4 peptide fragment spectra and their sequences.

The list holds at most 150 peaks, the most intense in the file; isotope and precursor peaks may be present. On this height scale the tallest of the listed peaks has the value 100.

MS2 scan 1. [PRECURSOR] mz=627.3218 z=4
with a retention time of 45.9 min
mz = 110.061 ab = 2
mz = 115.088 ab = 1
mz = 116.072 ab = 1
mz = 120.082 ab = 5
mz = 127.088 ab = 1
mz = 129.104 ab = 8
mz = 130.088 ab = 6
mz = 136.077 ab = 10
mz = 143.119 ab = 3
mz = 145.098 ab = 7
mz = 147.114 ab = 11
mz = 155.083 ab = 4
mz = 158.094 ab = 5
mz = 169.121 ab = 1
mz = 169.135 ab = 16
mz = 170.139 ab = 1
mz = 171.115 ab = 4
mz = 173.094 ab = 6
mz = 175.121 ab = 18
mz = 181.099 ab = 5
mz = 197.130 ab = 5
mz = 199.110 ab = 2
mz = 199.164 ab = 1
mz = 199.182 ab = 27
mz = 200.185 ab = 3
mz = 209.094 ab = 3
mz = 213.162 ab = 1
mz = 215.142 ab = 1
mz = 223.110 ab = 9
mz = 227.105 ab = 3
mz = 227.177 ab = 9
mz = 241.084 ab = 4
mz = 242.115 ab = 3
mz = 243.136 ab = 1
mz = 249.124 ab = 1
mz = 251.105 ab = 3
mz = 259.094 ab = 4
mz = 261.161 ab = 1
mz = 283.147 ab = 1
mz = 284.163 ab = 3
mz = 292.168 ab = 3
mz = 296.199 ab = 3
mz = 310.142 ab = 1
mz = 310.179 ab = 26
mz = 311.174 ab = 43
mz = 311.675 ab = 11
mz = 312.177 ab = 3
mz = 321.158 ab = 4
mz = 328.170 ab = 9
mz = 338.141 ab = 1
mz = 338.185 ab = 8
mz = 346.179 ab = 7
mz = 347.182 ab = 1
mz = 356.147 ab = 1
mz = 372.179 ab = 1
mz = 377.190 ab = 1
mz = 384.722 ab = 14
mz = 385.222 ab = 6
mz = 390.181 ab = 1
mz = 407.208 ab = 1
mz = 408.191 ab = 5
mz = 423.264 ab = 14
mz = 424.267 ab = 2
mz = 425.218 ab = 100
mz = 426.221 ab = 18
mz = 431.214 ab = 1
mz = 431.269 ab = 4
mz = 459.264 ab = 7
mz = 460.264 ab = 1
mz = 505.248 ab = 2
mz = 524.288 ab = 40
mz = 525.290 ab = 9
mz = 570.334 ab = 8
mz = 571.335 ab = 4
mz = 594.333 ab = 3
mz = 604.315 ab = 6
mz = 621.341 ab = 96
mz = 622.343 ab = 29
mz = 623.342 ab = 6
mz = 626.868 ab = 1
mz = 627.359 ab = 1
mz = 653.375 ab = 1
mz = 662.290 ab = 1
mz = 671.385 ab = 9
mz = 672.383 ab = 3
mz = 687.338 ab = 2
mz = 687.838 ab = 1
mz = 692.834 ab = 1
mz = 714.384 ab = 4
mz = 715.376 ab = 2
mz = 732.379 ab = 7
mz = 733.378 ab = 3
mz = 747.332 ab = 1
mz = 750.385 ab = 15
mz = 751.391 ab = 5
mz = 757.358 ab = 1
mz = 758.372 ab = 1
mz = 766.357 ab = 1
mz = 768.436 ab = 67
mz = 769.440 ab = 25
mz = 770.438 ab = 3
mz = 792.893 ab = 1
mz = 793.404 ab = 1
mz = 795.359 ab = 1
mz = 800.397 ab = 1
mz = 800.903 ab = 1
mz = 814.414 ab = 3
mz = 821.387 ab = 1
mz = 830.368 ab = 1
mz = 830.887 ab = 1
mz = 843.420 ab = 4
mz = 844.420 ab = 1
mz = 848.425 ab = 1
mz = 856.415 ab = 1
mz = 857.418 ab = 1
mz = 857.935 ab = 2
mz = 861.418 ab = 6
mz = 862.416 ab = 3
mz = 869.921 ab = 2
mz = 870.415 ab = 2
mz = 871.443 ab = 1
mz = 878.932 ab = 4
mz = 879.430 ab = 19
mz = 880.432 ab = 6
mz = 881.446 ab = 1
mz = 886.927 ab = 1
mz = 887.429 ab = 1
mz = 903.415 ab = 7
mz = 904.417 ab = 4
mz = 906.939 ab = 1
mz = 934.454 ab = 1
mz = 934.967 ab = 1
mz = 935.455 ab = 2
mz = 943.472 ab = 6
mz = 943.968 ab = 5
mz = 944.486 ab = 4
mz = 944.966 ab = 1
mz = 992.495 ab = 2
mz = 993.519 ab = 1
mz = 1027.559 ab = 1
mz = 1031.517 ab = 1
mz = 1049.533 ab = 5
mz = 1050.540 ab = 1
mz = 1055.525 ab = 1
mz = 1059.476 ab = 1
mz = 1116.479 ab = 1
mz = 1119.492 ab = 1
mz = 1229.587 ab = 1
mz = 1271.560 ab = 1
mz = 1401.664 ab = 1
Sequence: PVINKGC[Carbamidomethyl]LRATSC[Carbamidomethyl]GLEEPVSYR [highly likely]
Cleavages seen: 9 of 21
Peak annotations:
mz,ion
136.077,imm. Y
143.119,int(GL-CO)
145.098,int(AT-CO)
155.083,int(AT-H2O)
158.094,y_1-NH3
169.135,a_2
170.139,a_2 isotope
171.115,int(GL)
173.094,int(AT)
175.121,y_1
197.130,b_2
199.110,int(EP-CO)
209.094,int(EP-H2O)
213.162,int(VI)
215.142,int(LE-CO)
223.110,int(SY-CO)
227.105,int(EP)
241.084,int(EE-H2O)
243.136,int(LE)
251.105,int(SY)
259.094,int(EE)
284.163,int(PVS)
311.174,y_5(2+)
311.675,y_5(2+) isotope
312.177,y_5(2+) 2nd isotope
321.158,y_2-NH3
338.141,int(EEP-H2O)
338.185,y_2
356.147,int(EEP)
372.179,int(LEE)
407.208,y_3-H2O
408.191,y_3-NH3
425.218,y_3
426.221,y_3 isotope
431.214,y_7-H2O(2+)
524.288,y_4
525.290,y_4 isotope
604.315,y_5-NH3
621.341,y_5
622.343,y_5 isotope
623.342,y_5 2nd isotope
732.379,y_6-H2O
733.378,y_6-H2O isotope
750.385,y_6
751.391,y_6 isotope
861.418,y_7-H2O
862.416,y_7-H2O isotope
879.430,y_7
880.432,y_7 isotope
943.472,b_17(2+)
943.968,b_17(2+) isotope
1031.517,y_9-H2O
1049.533,y_9
1050.540,y_9 isotope

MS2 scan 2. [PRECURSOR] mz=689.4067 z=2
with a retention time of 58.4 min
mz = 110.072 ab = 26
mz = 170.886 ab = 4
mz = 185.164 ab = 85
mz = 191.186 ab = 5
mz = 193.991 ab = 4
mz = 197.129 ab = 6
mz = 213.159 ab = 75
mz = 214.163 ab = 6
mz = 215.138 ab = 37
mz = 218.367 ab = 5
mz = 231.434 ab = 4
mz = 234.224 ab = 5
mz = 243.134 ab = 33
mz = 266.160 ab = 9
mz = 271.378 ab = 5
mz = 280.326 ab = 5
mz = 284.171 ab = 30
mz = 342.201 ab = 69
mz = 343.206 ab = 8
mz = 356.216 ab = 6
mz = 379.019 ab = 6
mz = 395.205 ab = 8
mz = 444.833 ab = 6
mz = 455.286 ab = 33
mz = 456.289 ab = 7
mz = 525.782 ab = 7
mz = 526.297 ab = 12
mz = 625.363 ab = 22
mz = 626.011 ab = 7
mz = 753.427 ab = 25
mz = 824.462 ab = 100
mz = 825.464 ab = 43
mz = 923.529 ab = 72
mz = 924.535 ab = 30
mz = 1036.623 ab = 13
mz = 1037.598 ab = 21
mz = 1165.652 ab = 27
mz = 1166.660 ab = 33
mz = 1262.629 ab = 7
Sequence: VLELVAQVLEHK [almost certain]
Cleavages seen: 8 of 11
Peak annotations:
mz,ion
110.072,imm. H
185.164,a_2
213.159,b_2
214.163,b_2 isotope
215.138,int(LE-CO)
243.134,int(LE)
266.160,y_2-H2O
284.171,y_2
342.201,b_3
343.206,b_3 isotope
356.216,int(LEL)
395.205,y_3-H2O
455.286,b_4
456.289,b_4 isotope
526.297,y_4
625.363,y_5
753.427,y_6
824.462,y_7
825.464,y_7 isotope
923.529,y_8
924.535,y_8 isotope
1036.623,y_9
1165.652,y_10
1166.660,y_10 isotope

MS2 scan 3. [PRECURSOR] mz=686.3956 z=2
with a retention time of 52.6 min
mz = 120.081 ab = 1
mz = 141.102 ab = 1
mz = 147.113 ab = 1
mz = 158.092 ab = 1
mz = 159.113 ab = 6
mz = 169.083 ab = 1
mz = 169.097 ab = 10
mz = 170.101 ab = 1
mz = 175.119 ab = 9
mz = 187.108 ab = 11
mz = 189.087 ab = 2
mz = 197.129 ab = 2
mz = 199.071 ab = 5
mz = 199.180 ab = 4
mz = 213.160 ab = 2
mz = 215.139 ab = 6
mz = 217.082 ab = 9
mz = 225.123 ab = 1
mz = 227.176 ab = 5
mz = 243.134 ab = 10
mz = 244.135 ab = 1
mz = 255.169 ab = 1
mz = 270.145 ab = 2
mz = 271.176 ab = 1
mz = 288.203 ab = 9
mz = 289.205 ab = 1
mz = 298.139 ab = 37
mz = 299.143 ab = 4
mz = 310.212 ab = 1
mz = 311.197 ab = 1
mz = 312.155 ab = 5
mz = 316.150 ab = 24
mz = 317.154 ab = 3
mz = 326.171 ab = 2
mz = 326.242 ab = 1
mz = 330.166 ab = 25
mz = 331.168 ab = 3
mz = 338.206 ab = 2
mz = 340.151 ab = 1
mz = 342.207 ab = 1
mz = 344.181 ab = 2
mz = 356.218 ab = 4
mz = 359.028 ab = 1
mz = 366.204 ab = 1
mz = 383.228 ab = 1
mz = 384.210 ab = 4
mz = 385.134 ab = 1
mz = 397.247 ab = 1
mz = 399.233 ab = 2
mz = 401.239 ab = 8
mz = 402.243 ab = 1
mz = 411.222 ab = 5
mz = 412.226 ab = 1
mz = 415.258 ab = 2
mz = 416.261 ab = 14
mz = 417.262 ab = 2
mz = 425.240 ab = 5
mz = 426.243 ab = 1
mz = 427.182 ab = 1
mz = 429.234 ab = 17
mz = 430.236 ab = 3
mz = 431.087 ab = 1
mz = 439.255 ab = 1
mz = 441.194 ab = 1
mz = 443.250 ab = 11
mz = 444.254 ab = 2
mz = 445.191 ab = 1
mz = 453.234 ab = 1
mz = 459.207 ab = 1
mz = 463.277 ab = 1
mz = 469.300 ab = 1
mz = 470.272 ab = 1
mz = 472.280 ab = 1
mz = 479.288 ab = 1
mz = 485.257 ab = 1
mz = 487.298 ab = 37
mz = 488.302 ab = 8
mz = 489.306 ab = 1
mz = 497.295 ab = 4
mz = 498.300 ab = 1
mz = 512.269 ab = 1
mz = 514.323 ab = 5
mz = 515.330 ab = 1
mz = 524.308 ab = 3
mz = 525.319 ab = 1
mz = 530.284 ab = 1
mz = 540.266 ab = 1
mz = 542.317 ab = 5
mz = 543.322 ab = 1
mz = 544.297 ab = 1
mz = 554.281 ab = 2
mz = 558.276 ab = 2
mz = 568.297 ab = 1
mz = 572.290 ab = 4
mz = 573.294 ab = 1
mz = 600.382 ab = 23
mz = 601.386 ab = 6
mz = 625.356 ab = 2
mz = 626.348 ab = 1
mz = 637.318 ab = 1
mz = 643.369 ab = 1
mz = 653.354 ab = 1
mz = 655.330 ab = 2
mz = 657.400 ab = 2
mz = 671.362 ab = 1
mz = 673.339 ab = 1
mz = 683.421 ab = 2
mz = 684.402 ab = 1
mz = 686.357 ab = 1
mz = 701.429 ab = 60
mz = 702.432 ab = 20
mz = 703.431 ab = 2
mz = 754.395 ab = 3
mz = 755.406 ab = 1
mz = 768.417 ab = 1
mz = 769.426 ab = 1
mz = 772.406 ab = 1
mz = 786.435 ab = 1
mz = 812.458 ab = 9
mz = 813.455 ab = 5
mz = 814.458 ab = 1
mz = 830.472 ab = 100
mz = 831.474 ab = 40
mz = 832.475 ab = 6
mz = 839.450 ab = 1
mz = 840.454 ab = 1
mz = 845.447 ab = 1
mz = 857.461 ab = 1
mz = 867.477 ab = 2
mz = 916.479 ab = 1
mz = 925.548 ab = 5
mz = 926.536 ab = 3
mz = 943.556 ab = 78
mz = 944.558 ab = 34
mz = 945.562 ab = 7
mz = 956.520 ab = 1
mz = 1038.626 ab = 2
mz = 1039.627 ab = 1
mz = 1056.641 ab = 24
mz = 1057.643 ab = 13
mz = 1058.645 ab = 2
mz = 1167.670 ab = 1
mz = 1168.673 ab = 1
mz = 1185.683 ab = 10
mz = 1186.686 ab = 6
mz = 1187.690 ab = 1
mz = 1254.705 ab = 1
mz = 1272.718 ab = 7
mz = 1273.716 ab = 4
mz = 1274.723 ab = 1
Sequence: VSELLETLAQLR [almost certain]
Cleavages seen: 11 of 11
Peak annotations:
mz,ion
158.092,y_1-NH3
159.113,a_2
169.097,b_2-H2O
170.101,b_2-H2O isotope
175.119,y_1
187.108,b_2
189.087,int(SE-CO)
197.129,int(TL-H2O)
199.071,int(SE-H2O)
199.180,int(LL-CO)
215.139,int(TL)
217.082,int(SE)
225.123,int(EL-H2O)
227.176,int(LL)
243.134,int(EL)
244.135,int(EL) isotope
271.176,y_2-NH3
288.203,y_2
289.205,y_2 isotope
298.139,b_3-H2O
299.143,b_3-H2O isotope
312.155,int(SEL-H2O)
316.150,b_3
317.154,b_3 isotope
326.171,int(LET-H2O)
330.166,int(SEL)
331.168,int(SEL) isotope
338.206,int(ELL-H2O)
344.181,int(LET)
356.218,int(ELL)
399.233,y_3-NH3
401.239,a_4
402.243,a_4 isotope
411.222,b_4-H2O
412.226,b_4-H2O isotope
416.261,y_3
417.262,y_3 isotope
429.234,b_4
430.236,b_4 isotope
443.250,int(SELL)
444.254,int(SELL) isotope
463.277,y_8-H2O(2+)
470.272,y_4-NH3
472.280,y_8(2+)
485.257,int(ELLE)
487.298,y_4
488.302,y_4 isotope
489.306,y_4 2nd isotope
514.323,a_5
515.330,a_5 isotope
524.308,b_5-H2O
542.317,b_5
543.322,b_5 isotope
600.382,y_5
601.386,y_5 isotope
643.369,a_6
653.354,b_6-H2O
671.362,b_6
683.421,y_6-H2O
684.402,y_6-NH3
701.429,y_6
702.432,y_6 isotope
703.431,y_6 2nd isotope
754.395,b_7-H2O
772.406,b_7
812.458,y_7-H2O
813.455,y_7-H2O isotope
814.458,y_7-H2O 2nd isotope
830.472,y_7
831.474,y_7 isotope
832.475,y_7 2nd isotope
867.477,b_8-H2O
925.548,y_8-H2O
926.536,y_8-NH3
943.556,y_8
944.558,y_8 isotope
945.562,y_8 2nd isotope
956.520,b_9
1038.626,y_9-H2O
1039.627,y_9-H2O isotope
1056.641,y_9
1057.643,y_9 isotope
1058.645,y_9 2nd isotope
1167.670,y_10-H2O
1168.673,y_10-H2O isotope
1185.683,y_10
1186.686,y_10 isotope
1187.690,y_10 2nd isotope
1254.705,y_11-H2O
1272.718,y_11
1273.716,y_11 isotope
1274.723,y_11 2nd isotope

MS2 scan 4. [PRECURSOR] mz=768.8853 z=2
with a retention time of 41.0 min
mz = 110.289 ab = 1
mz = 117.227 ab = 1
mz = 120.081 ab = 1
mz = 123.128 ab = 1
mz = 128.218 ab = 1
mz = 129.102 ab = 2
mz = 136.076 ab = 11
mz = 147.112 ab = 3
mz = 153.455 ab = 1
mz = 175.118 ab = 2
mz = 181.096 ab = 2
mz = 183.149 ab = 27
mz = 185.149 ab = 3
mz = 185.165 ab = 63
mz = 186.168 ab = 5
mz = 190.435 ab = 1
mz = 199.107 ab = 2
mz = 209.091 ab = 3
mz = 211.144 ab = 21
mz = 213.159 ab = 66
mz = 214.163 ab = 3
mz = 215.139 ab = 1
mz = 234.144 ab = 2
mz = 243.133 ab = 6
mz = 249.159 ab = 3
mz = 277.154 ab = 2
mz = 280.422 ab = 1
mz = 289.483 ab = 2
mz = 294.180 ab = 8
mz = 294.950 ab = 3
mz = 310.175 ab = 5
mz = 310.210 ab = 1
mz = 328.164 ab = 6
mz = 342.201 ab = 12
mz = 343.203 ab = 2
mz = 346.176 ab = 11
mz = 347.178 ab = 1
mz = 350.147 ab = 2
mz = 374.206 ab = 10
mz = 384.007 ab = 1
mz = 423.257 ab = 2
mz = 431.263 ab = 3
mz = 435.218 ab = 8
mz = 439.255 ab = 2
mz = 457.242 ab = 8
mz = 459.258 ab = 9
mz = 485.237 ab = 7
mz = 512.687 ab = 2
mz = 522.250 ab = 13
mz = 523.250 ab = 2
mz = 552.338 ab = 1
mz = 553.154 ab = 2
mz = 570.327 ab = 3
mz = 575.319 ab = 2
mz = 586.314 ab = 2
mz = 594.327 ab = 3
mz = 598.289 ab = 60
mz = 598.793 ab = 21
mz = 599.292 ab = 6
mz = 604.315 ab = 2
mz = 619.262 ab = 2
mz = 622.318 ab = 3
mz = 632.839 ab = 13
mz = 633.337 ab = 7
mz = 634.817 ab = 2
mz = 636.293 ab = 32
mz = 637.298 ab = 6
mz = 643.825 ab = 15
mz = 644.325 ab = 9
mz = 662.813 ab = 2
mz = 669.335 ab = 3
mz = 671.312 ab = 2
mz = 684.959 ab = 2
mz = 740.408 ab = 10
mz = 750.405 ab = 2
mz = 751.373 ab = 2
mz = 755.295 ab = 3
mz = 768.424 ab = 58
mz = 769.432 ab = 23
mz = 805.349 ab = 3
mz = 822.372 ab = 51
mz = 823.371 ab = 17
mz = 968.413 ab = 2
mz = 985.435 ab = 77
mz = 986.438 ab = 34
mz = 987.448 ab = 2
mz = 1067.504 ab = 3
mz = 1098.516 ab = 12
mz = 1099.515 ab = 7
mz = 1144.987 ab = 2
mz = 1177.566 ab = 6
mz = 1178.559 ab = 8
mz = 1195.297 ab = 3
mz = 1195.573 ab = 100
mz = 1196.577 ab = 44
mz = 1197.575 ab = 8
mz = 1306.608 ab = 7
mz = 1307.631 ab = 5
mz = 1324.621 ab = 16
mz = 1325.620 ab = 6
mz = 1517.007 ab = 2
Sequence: VLEPIYWNSSNSK [almost certain]
Cleavages seen: 10 of 12
Peak annotations:
mz,ion
129.102,y_1-H2O
136.076,imm. Y
147.112,y_1
183.149,int(PI-CO)
185.165,a_2
186.168,a_2 isotope
211.144,int(PI)
213.159,b_2
214.163,b_2 isotope
215.139,int(LE-CO)
234.144,y_2
243.133,int(LE)
249.159,int(IY-CO)
277.154,int(IY)
342.201,b_3
343.203,b_3 isotope
350.147,int(YW)
374.206,int(PIY)
435.218,y_4
439.255,b_4
522.250,y_5
523.250,y_5 isotope
552.338,b_5
598.289,y_10(2+)
598.793,y_10(2+) isotope
599.292,y_10(2+) 2nd isotope
619.262,y_6-NH3
636.293,y_6
637.298,y_6 isotope
662.813,y_11(2+)
805.349,y_7-NH3
822.372,y_7
823.371,y_7 isotope
968.413,y_8-NH3
985.435,y_8
986.438,y_8 isotope
987.448,y_8 2nd isotope
1098.516,y_9
1099.515,y_9 isotope
1177.566,y_10-H2O
1195.573,y_10
1196.577,y_10 isotope
1197.575,y_10 2nd isotope
1306.608,y_11-H2O
1324.621,y_11
1325.620,y_11 isotope

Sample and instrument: organism=Homo sapiens. Ions fragmented via HCD.